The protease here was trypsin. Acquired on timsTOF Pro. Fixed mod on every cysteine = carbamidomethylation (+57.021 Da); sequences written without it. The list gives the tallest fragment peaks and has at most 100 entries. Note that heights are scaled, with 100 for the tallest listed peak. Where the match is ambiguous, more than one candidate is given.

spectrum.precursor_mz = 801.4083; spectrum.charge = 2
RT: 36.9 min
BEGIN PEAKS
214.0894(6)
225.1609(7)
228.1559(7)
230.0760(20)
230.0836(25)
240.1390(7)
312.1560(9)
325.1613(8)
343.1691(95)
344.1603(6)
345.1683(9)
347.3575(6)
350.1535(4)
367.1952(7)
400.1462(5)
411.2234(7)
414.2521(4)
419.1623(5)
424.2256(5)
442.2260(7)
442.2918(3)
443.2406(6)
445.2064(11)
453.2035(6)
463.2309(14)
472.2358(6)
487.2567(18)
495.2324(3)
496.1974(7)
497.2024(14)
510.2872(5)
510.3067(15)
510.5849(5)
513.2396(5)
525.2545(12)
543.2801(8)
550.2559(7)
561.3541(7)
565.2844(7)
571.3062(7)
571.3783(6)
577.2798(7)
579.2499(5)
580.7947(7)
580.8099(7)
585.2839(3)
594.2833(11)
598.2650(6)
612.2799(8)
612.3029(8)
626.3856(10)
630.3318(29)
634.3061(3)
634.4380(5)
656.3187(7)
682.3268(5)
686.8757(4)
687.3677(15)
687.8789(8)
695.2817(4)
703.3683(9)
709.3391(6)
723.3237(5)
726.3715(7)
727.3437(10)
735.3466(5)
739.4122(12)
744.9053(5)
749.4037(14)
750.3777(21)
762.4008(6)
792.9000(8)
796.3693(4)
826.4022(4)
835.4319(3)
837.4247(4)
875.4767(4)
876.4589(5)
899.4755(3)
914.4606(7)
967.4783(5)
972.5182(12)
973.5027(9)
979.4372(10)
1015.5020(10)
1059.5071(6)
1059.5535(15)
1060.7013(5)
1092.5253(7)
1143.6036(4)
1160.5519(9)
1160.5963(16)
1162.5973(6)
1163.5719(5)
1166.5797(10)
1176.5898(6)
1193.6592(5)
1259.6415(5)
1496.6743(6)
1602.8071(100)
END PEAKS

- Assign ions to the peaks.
  230.0760: b2
424.2256: b4-H2O
442.2260: b4
510.2872: y4
525.2545: b5-H2O
543.2801: b5
580.7947: y10++
612.3029: b6-H2O
630.3318: y11++
686.8757: y12++
709.3391: b7-H2O
792.9000: parent-NH3++
875.4767: y7
972.5182: y8
979.4372: b9
1059.5535: y9
1092.5253: b10
1160.5963: y10
1259.6415: y11

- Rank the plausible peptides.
  1. DNLVTSPHDITYVK, 99%

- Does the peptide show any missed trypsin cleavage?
  The peptide contains none.

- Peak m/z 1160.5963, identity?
  The peak at m/z 1160.5963 comes from y10, that is, the last 10 residues (TSPHDITYVK), charge 1+.